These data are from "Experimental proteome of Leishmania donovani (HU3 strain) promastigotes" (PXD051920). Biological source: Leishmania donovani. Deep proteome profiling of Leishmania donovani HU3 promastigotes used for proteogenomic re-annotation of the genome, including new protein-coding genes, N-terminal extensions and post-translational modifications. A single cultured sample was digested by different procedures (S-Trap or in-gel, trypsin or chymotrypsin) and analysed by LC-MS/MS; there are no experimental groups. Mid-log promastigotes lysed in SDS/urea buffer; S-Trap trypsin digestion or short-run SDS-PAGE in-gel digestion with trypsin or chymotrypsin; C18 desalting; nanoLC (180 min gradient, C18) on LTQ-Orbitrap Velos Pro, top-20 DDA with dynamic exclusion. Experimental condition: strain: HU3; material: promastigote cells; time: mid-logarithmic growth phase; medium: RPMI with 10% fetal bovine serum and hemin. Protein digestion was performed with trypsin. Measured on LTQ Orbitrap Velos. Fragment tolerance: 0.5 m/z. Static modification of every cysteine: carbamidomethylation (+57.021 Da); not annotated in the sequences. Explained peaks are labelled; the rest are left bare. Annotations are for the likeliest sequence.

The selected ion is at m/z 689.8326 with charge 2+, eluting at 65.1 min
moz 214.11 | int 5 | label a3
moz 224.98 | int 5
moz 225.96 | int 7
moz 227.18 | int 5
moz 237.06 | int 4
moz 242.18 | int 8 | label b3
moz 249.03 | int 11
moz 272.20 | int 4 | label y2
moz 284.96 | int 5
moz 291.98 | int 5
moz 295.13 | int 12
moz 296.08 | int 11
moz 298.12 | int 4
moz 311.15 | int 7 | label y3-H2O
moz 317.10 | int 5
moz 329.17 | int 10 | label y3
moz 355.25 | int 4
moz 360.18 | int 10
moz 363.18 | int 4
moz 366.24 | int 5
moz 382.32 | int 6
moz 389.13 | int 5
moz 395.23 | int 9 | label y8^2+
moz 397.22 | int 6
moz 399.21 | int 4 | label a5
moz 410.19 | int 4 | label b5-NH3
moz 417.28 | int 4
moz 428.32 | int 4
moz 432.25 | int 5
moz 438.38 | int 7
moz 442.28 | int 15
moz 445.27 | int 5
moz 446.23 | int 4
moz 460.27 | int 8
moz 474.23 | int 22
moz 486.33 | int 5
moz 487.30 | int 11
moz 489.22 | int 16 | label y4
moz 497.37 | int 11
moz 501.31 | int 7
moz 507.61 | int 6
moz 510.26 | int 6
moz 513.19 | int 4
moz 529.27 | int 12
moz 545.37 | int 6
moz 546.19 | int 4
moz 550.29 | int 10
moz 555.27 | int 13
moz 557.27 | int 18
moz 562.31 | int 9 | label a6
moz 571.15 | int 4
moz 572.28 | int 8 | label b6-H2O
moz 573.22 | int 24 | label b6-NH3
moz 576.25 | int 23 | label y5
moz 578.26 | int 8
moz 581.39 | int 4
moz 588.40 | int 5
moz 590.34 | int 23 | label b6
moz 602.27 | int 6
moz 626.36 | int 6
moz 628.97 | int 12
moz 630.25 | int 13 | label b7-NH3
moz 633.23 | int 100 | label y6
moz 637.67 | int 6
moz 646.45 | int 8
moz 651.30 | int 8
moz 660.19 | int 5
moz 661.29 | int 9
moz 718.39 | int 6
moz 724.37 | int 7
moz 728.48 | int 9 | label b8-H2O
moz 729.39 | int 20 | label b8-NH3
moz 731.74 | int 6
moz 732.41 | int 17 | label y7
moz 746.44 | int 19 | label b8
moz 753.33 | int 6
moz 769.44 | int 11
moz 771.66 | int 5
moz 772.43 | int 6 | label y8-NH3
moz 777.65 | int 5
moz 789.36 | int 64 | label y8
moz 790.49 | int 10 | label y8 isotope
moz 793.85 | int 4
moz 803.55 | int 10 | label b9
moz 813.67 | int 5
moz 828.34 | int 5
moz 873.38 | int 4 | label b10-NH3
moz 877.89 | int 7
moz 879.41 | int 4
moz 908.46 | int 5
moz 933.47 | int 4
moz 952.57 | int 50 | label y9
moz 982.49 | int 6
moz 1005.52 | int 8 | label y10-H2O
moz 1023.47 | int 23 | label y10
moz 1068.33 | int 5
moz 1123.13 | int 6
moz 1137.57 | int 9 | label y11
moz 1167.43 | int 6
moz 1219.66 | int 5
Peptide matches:
#1 AAVNAYGVGSCGPR, probability 99%
PTMs: only the fixed ones | Elemental formula: C57H91N19O19S | Theoretical neutral mass: 1377.6459 Da | Mass error: +3.4 ppm | Intensity explained: 51% | Backbone bonds with an ion: 10 of 13 | Neutral mass: 1377.651 Da